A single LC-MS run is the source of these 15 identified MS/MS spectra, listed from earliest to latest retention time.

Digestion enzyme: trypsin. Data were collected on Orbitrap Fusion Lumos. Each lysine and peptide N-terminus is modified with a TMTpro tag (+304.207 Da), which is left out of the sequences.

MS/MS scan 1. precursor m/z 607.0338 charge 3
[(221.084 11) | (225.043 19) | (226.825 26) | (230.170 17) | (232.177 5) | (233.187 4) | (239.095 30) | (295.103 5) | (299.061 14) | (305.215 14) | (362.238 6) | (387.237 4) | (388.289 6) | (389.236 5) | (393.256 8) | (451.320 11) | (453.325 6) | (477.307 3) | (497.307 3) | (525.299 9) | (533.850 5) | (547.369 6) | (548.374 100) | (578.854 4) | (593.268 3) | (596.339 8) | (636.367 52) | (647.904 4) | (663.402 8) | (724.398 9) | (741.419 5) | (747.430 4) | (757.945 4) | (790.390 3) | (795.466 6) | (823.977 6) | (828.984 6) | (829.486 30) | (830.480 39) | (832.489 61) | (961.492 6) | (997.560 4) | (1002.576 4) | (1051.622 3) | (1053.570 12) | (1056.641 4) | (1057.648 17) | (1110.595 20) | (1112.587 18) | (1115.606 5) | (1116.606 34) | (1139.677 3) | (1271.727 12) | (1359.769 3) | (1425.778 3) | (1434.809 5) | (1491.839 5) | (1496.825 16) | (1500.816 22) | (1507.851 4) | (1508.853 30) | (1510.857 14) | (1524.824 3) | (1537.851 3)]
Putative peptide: GYAQKDPK (confidence 0.99)
Elemental formula: C64[13C]21H138N14[15N]6O22 | Calculated mass: 1818.0821 Da | Backbone bonds with an ion: 7 of 7 | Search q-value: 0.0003 | Measured neutral mass: 1818.080 Da
Fragment matches: 305.215 tag ion, 362.238 b1, 451.320 y1, 497.307 a2, 525.299 b2, 548.374 y2, 578.854 b5^2, 596.339 b3, 636.367 b6^2, 647.904 y6^2, 663.402 y3, 724.398 b4, 747.430 int AQKD, 795.466 int YAQK, 1139.677 b5-NH3, 1271.727 b6

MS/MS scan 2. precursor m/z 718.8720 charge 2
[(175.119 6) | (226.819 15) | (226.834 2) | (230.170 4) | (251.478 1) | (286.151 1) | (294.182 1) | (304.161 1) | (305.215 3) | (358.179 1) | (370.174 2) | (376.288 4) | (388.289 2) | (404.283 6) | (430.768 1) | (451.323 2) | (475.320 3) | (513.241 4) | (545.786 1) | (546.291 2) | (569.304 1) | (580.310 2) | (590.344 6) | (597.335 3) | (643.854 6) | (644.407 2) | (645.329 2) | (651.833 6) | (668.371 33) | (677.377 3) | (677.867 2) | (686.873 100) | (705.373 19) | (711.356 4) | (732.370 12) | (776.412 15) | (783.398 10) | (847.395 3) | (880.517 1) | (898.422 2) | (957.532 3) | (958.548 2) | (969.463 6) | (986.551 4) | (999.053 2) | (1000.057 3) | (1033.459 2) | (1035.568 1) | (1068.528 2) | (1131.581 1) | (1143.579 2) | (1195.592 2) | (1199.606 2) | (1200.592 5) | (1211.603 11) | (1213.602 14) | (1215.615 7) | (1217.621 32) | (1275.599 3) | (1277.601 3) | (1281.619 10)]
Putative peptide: VADDAPLM(ox)ER (confidence 0.99)
Elemental formula: C54[13C]7H102N14[15N]2O21S | Calculated mass: 1435.7302 Da | Backbone bonds with an ion: 8 of 9 | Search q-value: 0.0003 | Measured neutral mass: 1435.729 Da
Fragment matches: 175.119 y1, 286.151 y2-H2O, 304.161 y2, 305.215 tag ion, 358.179 y6-NH3^2, 376.288 a1, 404.283 b1, 475.320 b2, 590.344 b3, 597.335 y5-CH4SO, 668.371 y6-CH4SO, 677.377 a4, 686.873 prec-CH4SO^2, 705.373 b4, 732.370 y6, 776.412 b5, 783.398 y7-CH4SO, 847.395 y7, 898.422 y8-CH4SO, 958.548 a7, 969.463 y9-CH4SO, 986.551 b7, 1033.459 y9

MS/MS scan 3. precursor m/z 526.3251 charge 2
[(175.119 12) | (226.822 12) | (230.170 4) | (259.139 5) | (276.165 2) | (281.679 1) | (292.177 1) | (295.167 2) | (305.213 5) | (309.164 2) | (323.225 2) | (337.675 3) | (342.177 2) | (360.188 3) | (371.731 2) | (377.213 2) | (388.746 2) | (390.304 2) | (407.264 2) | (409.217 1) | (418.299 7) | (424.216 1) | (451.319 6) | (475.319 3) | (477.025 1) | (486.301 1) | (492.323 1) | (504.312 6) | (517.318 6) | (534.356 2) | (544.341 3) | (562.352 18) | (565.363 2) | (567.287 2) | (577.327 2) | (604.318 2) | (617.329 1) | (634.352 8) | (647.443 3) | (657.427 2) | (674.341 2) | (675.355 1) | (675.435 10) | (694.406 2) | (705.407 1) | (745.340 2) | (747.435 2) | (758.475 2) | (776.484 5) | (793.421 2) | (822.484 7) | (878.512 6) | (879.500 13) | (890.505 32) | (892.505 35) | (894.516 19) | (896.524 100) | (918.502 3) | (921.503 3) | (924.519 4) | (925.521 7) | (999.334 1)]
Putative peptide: LGSITTR (confidence 0.99)
Elemental formula: C39[13C]7H83N11[15N]2O14 | Calculated mass: 1050.6358 Da | Backbone bonds with an ion: 6 of 6 | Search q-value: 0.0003 | Measured neutral mass: 1050.636 Da
Fragment matches: 175.119 y1, 259.139 y2-NH3, 276.165 y2, 305.213 tag ion, 309.164 y6-NH3^2, 360.188 y3-NH3, 377.213 y3, 390.304 a1, 418.299 b1, 475.319 b2, 517.318 prec-H2O^2, 534.356 a3, 544.341 b3-H2O, 562.352 b3, 577.327 y5, 617.329 y6-NH3, 634.352 y6, 647.443 a4, 657.427 b4-H2O, 675.435 b4, 758.475 b5-H2O, 776.484 b5

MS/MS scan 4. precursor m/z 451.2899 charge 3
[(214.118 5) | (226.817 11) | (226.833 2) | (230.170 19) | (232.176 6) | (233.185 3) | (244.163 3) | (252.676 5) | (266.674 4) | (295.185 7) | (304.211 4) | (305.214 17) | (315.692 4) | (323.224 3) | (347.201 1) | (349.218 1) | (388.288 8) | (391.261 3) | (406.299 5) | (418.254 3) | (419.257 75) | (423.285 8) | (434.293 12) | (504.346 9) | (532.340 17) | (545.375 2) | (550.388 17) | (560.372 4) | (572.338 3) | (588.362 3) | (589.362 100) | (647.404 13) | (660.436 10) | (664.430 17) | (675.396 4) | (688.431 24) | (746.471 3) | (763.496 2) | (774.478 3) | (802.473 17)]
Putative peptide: NIGVNVK (confidence 0.99)
Elemental formula: C48[13C]14H108N12[15N]4O16 | Calculated mass: 1350.8480 Da | Backbone bonds with an ion: 5 of 6 | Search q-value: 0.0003 | Measured neutral mass: 1350.848 Da
Fragment matches: 214.118 int VN, 305.214 tag ion, 391.261 a1, 419.257 b1, 434.293 y1-NH3, 504.346 a2, 532.340 b2, 550.388 y2, 572.338 b3-NH3, 589.362 b3, 647.404 y3-NH3, 660.436 a4, 664.430 y3, 688.431 b4, 746.471 y4-NH3, 763.496 y4, 774.478 a5, 802.473 b5

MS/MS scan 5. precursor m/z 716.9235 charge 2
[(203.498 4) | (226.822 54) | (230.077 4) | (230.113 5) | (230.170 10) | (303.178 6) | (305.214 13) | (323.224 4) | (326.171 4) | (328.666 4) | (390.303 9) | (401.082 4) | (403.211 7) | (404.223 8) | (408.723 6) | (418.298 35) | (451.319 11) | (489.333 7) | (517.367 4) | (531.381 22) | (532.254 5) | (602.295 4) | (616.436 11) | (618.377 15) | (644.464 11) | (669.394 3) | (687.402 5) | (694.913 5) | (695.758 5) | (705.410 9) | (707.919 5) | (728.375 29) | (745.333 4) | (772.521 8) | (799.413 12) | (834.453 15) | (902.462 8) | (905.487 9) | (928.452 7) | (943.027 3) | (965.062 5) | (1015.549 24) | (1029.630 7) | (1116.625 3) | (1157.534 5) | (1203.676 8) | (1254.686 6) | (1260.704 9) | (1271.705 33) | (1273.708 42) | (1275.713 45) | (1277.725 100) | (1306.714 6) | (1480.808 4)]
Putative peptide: ILLQQETQR (confidence 0.99)
Elemental formula: C56[13C]7H110N16[15N]2O19 | Calculated mass: 1431.8370 Da | Backbone bonds with an ion: 6 of 8 | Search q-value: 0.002 | Measured neutral mass: 1431.832 Da
Fragment matches: 303.178 y2, 305.214 tag ion, 390.303 a1, 404.223 y3, 418.298 b1, 531.381 b2, 644.464 b3, 707.919 prec-H2O^2, 772.521 b4, 902.462 y7, 1015.549 y8, 1029.630 b6

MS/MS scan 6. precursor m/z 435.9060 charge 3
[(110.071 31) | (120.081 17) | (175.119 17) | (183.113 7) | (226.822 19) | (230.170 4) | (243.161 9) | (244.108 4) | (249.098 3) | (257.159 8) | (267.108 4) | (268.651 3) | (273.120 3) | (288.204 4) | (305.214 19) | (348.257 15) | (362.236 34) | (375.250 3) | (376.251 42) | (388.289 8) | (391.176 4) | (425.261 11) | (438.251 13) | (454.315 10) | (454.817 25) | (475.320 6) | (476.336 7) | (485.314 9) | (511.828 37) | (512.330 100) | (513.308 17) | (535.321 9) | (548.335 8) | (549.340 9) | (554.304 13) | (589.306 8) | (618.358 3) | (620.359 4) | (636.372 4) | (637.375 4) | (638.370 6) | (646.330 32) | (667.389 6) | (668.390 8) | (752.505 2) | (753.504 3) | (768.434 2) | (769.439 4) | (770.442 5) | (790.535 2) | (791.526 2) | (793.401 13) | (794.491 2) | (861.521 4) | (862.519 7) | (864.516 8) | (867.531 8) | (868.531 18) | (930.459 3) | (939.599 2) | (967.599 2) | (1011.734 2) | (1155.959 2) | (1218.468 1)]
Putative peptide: AHFGWIDR (confidence 0.98)
Elemental formula: C55[13C]7H89N15[15N]2O14 | Calculated mass: 1304.6950 Da | Backbone bonds with an ion: 5 of 7 | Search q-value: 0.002 | Measured neutral mass: 1304.696 Da
Fragment matches: 110.071 imm H, 120.081 imm F, 175.119 y1, 257.159 b2^2, 273.120 y2-NH3, 305.214 tag ion, 348.257 a1, 376.251 b1, 391.176 int FGW, 485.314 a2, 513.308 b2, 589.306 y4, 646.330 y5, 793.401 y6, 930.459 y7
Probable second peptide in the scan: MVTLEHLR (3+, m/z 434.92): 288.204 y2, 425.261 y3, 535.321 b2, 554.304 y4, 636.372 b3, 667.389 y5, 768.434 y6

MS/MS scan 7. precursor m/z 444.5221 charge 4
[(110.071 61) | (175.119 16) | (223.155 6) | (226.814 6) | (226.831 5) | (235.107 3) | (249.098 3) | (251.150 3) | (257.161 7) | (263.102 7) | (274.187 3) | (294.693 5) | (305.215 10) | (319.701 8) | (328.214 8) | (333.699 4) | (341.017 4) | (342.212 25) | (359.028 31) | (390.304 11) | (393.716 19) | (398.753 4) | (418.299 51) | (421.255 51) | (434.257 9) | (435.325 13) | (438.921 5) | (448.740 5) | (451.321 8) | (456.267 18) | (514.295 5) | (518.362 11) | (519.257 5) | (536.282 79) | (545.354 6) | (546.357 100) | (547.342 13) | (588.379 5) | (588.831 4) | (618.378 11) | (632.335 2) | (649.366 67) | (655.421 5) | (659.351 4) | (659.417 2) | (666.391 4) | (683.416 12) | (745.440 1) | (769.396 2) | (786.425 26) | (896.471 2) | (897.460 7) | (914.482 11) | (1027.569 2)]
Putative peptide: ELALQSGLAHK (confidence 0.98)
Elemental formula: C67[13C]14H137N17[15N]4O22 | Calculated mass: 1774.0598 Da | Backbone bonds with an ion: 6 of 10 | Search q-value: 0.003 | Measured neutral mass: 1774.059 Da
Fragment matches: 110.071 imm H, 294.693 y2^2, 305.215 tag ion, 434.257 b1, 451.321 y1, 514.295 y7-NH3^2, 547.342 b2, 588.379 y2, 618.378 b3, 659.417 y3
Probable second peptide in the scan: LQHIDFVR (3+, m/z 444.60): 175.119 y1, 274.187 y2, 421.255 y3, 536.282 y4, 546.357 b2, 649.366 y5, 683.416 b3, 786.425 y6, 914.482 y7

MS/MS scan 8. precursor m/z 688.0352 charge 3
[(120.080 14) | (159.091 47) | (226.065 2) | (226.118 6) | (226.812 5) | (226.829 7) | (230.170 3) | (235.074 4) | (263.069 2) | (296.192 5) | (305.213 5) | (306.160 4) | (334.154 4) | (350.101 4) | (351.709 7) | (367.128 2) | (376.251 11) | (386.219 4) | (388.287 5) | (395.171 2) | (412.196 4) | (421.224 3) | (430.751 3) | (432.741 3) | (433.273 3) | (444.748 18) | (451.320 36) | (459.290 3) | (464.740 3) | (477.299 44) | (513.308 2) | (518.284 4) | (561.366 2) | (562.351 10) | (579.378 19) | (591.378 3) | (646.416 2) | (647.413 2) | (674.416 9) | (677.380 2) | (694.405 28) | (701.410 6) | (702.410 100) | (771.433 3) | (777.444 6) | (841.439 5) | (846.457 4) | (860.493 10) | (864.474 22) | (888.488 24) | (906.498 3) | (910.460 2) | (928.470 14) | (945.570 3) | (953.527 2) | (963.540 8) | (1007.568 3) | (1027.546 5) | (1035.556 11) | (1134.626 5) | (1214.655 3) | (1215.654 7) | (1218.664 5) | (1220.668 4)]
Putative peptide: ATPQWFVSM(ox)DQK (confidence 0.99)
Elemental formula: C81[13C]14H146N18[15N]4O26S | Calculated mass: 2061.0850 Da | Backbone bonds with an ion: 10 of 11 | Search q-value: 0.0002 | Measured neutral mass: 2061.084 Da
Fragment matches: 120.080 imm F, 159.091 imm W, 226.118 int PQ, 235.074 int SM(ox), 263.069 int M(ox)D, 305.213 tag ion, 306.160 int WF-CO, 334.154 int WF, 350.101 int SM(ox)D, 376.251 b1, 412.196 int PQW, 421.224 y4^2, 432.741 y5-CH4SO^2, 451.320 y1, 459.290 b2-H2O, 464.740 y5^2, 477.299 b2, 561.366 y2-H2O, 562.351 y2-NH3, 579.378 y2, 674.416 a4, 677.380 y3-NH3, 694.405 y3, 702.410 b4, 777.444 y4-CH4SO, 841.439 y4, 860.493 a5, 864.474 y5-CH4SO, 888.488 b5, 910.460 y5-H2O, 928.470 y5, 963.540 y6-CH4SO, 1007.568 a6, 1027.546 y6, 1035.556 b6, 1134.626 b7

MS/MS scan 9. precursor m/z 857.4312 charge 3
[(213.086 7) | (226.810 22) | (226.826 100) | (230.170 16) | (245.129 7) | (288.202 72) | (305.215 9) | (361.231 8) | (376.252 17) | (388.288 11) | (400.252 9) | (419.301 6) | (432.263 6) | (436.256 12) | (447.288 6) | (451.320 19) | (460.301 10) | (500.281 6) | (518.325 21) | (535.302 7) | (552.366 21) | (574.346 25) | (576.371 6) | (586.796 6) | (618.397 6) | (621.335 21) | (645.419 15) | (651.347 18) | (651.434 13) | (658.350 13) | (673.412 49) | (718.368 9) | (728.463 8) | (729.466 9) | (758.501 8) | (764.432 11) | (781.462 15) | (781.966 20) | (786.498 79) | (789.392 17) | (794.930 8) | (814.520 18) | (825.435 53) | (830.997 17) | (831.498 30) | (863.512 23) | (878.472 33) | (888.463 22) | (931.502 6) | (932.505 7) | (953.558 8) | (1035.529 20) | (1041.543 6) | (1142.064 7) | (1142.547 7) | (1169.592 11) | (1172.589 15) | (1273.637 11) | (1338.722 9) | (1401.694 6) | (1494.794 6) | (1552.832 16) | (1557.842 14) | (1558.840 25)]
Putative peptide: MTNLNYQQTHFVMSAPDIR (confidence 0.99)
Elemental formula: C106[13C]7H177N29[15N]2O33S2 | Calculated mass: 2569.2742 Da | Backbone bonds with an ion: 14 of 18 | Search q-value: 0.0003 | Measured neutral mass: 2569.272 Da
Fragment matches: 288.202 y2, 305.215 tag ion, 436.256 b1, 500.281 y4, 586.796 y10^2, 651.347 b3, 658.350 y6, 764.432 b4, 789.392 y7, 878.472 b5, 888.463 y8, 1035.529 y9, 1041.543 b6, 1169.592 b7, 1172.589 y10, 1273.637 y11, 1401.694 y12

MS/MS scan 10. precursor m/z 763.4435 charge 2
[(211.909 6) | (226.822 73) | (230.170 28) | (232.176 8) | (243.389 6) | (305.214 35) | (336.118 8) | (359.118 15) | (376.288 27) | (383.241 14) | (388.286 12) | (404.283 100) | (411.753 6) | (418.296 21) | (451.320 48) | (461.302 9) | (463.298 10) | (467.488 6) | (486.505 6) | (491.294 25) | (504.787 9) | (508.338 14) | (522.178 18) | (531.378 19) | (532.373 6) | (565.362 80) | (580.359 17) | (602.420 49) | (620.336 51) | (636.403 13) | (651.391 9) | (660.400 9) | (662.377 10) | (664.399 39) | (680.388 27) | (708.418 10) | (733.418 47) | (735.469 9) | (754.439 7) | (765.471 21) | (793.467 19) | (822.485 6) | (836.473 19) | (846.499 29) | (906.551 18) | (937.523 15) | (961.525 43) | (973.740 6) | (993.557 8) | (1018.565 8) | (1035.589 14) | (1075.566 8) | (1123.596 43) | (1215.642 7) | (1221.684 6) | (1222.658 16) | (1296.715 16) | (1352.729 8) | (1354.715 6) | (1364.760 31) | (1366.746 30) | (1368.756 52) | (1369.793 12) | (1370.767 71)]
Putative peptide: WEILDGGK (confidence 0.99)
Elemental formula: C58[13C]14H114N12[15N]4O19 | Calculated mass: 1524.8797 Da | Backbone bonds with an ion: 7 of 7 | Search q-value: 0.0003 | Measured neutral mass: 1524.872 Da
Fragment matches: 305.214 tag ion, 451.320 y1, 463.298 a1, 491.294 b1, 508.338 y2, 565.362 y3, 620.336 b2, 662.377 y4-H2O, 680.388 y4, 733.418 b3, 754.439 prec-H2O^2, 793.467 y5, 846.499 b4, 906.551 y6, 961.525 b5, 1018.565 b6, 1035.589 y7, 1075.566 b7

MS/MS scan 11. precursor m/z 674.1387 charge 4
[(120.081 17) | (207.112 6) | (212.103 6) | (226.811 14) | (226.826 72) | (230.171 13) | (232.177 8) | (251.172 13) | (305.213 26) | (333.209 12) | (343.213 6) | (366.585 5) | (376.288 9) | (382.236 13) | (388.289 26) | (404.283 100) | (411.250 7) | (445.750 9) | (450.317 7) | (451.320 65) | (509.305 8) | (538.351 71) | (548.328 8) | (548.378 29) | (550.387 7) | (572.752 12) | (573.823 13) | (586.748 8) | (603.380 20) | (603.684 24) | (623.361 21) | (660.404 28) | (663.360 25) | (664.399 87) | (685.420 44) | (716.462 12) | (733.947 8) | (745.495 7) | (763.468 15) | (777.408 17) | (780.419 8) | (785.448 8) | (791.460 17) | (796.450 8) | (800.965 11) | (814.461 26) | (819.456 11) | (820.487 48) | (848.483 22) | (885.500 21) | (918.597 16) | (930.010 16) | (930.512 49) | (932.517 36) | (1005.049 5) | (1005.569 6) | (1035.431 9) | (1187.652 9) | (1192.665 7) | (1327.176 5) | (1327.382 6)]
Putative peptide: VPYVGVDKDNLAEFSK (confidence 0.99)
Elemental formula: C105[13C]21H200N22[15N]6O35 | Calculated mass: 2692.5258 Da | Backbone bonds with an ion: 12 of 15 | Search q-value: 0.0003 | Measured neutral mass: 2692.526 Da
Fragment matches: 120.081 imm F, 305.213 tag ion, 343.213 y3^2, 376.288 a1, 404.283 b1, 451.320 y1, 538.351 y2, 663.360 int DKD, 664.399 b3, 685.420 y3, 733.947 b8^2, 763.468 b4, 777.408 int DKDN, 791.460 b9^2, 796.450 y4-H2O, 814.461 y4, 820.487 b5, 848.483 b10^2, 885.500 y5

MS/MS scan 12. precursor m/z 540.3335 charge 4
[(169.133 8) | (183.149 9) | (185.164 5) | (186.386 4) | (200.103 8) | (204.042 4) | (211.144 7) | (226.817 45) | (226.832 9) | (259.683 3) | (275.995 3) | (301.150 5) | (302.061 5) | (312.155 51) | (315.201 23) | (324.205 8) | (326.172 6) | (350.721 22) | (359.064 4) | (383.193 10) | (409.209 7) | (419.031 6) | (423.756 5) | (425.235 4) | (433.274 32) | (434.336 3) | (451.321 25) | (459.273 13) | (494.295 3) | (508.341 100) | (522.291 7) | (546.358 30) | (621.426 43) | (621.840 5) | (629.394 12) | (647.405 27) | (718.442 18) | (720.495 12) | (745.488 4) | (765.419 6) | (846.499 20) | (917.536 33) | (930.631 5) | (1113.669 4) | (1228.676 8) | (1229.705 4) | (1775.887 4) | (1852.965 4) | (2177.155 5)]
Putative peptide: QLTAQAPVDPIVLGK (confidence 0.99)
Elemental formula: C86[13C]14H170N20[15N]4O27 | Calculated mass: 2157.3018 Da | Backbone bonds with an ion: 12 of 14 | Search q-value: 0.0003 | Measured neutral mass: 2157.305 Da
Fragment matches: 183.149 int PI-CO, 200.103 int AQ, 211.144 int PI, 301.150 int TAQ, 312.155 int PVD, 326.172 int DPI, 383.193 int APVD, 409.209 int PVDP, 433.274 b1, 451.321 y1, 508.341 y2, 522.291 int PVDPI, 546.358 b2, 621.426 y3, 629.394 b3-H2O, 647.405 b3, 718.442 b4, 720.495 y4, 846.499 b5, 917.536 b6, 930.631 y6, 1113.669 b8, 1228.676 b9

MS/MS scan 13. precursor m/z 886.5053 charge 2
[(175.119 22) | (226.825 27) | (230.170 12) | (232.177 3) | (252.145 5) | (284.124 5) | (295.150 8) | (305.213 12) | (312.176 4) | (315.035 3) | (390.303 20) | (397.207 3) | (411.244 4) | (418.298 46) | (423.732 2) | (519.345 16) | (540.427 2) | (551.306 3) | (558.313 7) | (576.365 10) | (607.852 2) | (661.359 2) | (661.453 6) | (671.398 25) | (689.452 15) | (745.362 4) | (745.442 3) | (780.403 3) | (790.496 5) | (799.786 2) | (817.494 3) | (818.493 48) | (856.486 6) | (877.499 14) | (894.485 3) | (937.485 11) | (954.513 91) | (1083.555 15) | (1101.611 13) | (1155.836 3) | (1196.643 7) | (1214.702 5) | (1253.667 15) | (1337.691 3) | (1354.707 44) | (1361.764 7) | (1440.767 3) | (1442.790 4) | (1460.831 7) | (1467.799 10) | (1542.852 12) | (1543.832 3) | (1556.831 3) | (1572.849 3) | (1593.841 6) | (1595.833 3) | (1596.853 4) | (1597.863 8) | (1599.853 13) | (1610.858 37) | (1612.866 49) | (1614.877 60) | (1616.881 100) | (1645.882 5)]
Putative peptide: LTGLEPGELFVHR (confidence 0.99)
Elemental formula: C75[13C]7H131N19[15N]2O22 | Calculated mass: 1770.9953 Da | Backbone bonds with an ion: 10 of 12 | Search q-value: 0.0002 | Measured neutral mass: 1770.996 Da
Fragment matches: 175.119 y1, 284.124 int EPG, 295.150 y2-NH3, 305.213 tag ion, 312.176 y2, 390.303 a1, 397.207 int GLEP, 411.244 y3, 418.298 b1, 519.345 b2, 558.313 y4, 576.365 b3, 661.453 a4, 671.398 y5, 689.452 b4, 790.496 a5, 818.493 b5, 877.499 prec-H2O^2, 937.485 y8-NH3, 954.513 y8, 1083.555 y9, 1101.611 b8, 1196.643 y10, 1214.702 b9, 1253.667 y11, 1337.691 y12-NH3, 1354.707 y12, 1361.764 b10, 1460.831 b11

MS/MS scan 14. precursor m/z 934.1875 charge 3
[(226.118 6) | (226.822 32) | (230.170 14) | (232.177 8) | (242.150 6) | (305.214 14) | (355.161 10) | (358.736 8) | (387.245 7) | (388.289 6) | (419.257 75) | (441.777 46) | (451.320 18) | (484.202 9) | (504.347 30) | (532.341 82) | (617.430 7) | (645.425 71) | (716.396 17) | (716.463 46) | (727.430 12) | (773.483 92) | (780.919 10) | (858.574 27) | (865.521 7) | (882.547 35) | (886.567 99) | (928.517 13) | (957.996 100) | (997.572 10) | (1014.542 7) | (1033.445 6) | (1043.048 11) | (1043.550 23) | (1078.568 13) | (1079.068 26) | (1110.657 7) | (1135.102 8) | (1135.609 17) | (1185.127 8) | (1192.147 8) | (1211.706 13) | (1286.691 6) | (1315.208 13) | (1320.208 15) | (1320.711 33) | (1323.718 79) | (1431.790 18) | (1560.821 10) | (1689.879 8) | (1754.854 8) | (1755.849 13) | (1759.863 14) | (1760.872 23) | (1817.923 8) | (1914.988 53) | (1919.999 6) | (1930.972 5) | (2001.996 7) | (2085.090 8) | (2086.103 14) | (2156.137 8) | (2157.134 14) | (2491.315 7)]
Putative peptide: NIIAGLPGAEEGYTLDQFRK (confidence 0.99)
Elemental formula: C114[13C]14H204N28[15N]4O37 | Calculated mass: 2799.5416 Da | Backbone bonds with an ion: 15 of 19 | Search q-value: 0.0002 | Measured neutral mass: 2799.541 Da
Fragment matches: 226.118 int PGA, 242.150 int IAG, 305.214 tag ion, 355.161 int PGAE, 419.257 b1, 441.777 y4^2, 451.320 y1, 484.202 int PGAEE, 504.347 a2, 532.341 b2, 617.430 a3, 645.425 b3, 716.396 y9^2, 716.463 b4, 773.483 b5, 780.919 y10^2, 858.574 a6, 865.521 y4-NH3, 882.547 y4, 886.567 b6, 928.517 prec-NH3^3, 957.996 y14^2, 997.572 y5, 1014.542 y15^2, 1043.048 y16^2, 1043.550 y16^2+i, 1078.568 y17^2, 1079.068 y17^2+i, 1110.657 y6, 1135.102 y18^2, 1135.609 y18^2+i, 1211.706 y7, 1431.790 y9, 1560.821 y10, 1689.879 y11, 1817.923 y13, 1914.988 y14, 2085.090 y16, 2086.103 y16+i, 2156.137 y17, 2157.134 y17+i

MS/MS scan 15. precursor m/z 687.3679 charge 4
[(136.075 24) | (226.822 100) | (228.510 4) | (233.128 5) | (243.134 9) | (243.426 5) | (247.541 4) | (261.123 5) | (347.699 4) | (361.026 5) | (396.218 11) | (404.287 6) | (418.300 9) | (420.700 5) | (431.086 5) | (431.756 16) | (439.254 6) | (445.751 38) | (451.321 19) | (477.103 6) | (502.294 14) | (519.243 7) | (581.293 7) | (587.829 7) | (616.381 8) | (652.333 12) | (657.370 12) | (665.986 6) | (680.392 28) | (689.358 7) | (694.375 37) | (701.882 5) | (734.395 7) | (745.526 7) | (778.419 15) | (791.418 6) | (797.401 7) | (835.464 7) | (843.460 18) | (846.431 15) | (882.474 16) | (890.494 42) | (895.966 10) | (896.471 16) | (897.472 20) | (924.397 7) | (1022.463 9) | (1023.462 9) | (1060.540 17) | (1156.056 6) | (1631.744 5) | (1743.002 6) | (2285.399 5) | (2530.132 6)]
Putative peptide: IFDYLVSSDVEHRDVTDK (confidence 0.90)
Elemental formula: C110[13C]14H194N26[15N]4O39 | Calculated mass: 2745.4471 Da | Backbone bonds with an ion: 8 of 17 | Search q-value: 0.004 | Measured neutral mass: 2745.442 Da
Fragment matches: 136.075 imm Y, 418.300 b1, 451.321 y1, 587.829 y7^2, 680.392 b3, 701.882 y9^2, 843.460 b4, 846.431 y12^2, 895.966 y13^2, 896.471 y13^2+i